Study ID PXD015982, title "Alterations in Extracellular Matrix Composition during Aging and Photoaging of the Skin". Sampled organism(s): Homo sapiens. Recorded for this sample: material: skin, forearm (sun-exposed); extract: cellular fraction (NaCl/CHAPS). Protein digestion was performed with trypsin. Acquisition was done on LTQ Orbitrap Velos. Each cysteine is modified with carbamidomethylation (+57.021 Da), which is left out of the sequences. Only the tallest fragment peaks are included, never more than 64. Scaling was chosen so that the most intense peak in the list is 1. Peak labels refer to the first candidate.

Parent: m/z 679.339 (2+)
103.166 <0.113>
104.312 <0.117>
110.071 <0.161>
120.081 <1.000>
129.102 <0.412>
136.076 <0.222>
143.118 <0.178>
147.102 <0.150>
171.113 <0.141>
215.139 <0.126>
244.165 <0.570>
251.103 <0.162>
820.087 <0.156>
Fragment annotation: 244.165: y2 +PK; 129.102: y1-H2O
Best match: KDQDSRSAPEPK, probability 0.60; or anything else, probability 0.40